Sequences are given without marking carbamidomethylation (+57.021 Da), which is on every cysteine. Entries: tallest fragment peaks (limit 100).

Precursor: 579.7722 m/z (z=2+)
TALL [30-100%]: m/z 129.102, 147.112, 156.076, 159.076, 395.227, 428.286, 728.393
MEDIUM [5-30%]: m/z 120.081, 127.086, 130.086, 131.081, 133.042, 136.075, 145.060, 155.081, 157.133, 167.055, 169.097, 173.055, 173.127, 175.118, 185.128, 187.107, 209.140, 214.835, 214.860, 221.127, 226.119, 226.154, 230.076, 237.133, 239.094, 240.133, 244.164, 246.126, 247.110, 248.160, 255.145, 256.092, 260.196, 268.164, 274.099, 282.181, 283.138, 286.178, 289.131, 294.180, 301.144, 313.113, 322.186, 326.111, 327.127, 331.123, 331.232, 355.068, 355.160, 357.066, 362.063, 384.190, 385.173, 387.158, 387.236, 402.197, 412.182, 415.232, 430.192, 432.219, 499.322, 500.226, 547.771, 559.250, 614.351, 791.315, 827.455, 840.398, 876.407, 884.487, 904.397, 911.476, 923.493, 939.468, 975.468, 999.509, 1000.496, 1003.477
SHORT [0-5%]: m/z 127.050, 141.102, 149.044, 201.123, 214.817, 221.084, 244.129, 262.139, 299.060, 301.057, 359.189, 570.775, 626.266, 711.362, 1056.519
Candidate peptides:
  RMPDGSM(ox)LVH, 50%
Precursor neutral mass: 1157.530 Da
Peak annotations: 156.076 y1 | 547.771 prec-CH4SO++ | 939.468 b9-CH4SO | 255.145 y2 | 904.397 b8 | 1003.477 b9 | 791.315 b7 | 387.158 b7-H2O++ | 500.226 b4 | 975.468 a9 | 237.133 y2-H2O | 840.398 b8-CH4SO | 876.407 a8 | 570.775 prec-H2O++ | 626.266 b6-H2O

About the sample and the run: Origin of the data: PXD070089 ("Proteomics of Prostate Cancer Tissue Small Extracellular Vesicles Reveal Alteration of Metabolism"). Sampled organism(s): Mus musculus. Conditions of this sample: material: prostate tissue small extracellular vesicles; extract: ultracentrifugation with iodixanol density cushion. Proteolytic enzyme: trypsin. The peptide ions were fragmented by HCD; the mass spectrometer was Q Exactive HF.